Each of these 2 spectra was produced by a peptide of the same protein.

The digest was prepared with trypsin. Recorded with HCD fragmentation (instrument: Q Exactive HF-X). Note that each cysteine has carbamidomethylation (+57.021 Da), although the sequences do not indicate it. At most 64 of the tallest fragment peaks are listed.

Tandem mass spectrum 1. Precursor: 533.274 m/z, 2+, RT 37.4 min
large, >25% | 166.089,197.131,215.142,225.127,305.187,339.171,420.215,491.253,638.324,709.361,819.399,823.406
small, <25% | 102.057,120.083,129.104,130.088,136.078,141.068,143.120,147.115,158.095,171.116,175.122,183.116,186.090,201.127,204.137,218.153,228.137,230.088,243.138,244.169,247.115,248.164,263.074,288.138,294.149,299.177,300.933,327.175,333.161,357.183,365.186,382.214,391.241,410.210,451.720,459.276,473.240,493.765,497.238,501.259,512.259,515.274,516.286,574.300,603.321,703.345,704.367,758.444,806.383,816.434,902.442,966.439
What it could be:
1. ELNAFADGTK 0.99
Ion assignments:
* 102.057 = a1
* 120.083 = imm(F)
* 129.104 = y1-18
* 130.088 = y1-17
* 147.115 = y1
* 158.095 = int(NA-28)
* 186.090 = int(NA)
* 215.142 = a2
* 225.127 = b2-18
* 228.137 = int(LN)
* 243.138 = b2
* 248.164 = y2
* 299.177 = int(LNA)
* 305.187 = y3
* 333.161 = int(NAF)
* 339.171 = b3-18
* 357.183 = b3
* 410.210 = b4-18
* 420.215 = y4
* 473.240 = y5-18
* 491.253 = y5
* 638.324 = y6
* 709.361 = y7
* 806.383 = y8-17
* 823.406 = y8

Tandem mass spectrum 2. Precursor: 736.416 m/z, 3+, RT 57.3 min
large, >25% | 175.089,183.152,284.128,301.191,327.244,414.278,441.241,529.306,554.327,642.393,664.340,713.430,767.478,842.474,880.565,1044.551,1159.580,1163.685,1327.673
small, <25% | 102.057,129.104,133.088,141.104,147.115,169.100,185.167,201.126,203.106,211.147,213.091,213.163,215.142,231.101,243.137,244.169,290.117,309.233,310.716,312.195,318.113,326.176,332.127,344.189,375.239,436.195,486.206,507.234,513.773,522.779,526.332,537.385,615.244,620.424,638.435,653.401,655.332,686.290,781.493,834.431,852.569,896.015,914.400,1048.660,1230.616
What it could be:
1. KVVPITEIPADW(ox)EALDIGPK 0.90
Ion assignments:
* 102.057 = imm(E)
* 129.104 = y1-18
* 141.104 = int(PA-28)
* 147.115 = y1
* 169.100 = int(PA)
* 203.106 = int(TE-28)
* 211.147 = b2-17
* 213.091 = int(TE-18)
* 215.142 = int(IT)
* 231.101 = int(TE)
* 243.137 = int(EI)
* 244.169 = y2
* 284.128 = int(PAD)
* 290.117 = int(DW(ox)-28)
* 301.191 = y3
* 309.233 = b3-18
* 310.716 = b6-18(2+)
* 312.195 = int(PIT)
* 318.113 = int(DW(ox))
* 326.176 = int(ITE-18)
* 327.244 = b3
* 332.127 = int(W(ox)E)
* 344.189 = int(ITE)
* 375.239 = b7-18(2+)
* 414.278 = y4
* 441.241 = int(PITE)
* 486.206 = int(PADW(ox))
* 513.773 = y9-18(2+)
* 522.779 = y9(2+)
* 529.306 = y5
* 537.385 = b5
* 554.327 = int(PITEI)
* 620.424 = b6-18
* 638.435 = b6
* 642.393 = y6
* 655.332 = y12-18(2+)
* 664.340 = y12(2+)
* 686.290 = int(PADW(ox)EA)
* 713.430 = y7
* 767.478 = b7
* 842.474 = y8
* 852.569 = a8
* 880.565 = b8
* 1044.551 = y9
* 1048.660 = b10
* 1159.580 = y10
* 1163.685 = b11
* 1230.616 = y11
* 1327.673 = y12

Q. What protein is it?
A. Phosphoglycerate kinase (pgk, A0A1D2KJJ8, Brochothrix thermosphacta).

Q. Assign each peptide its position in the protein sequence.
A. KVVPITEIPADWEALDIGPK (279-298), ELNAFADGTK (323-332).

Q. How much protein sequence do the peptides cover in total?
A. They cover 30 of 393 residues (8%).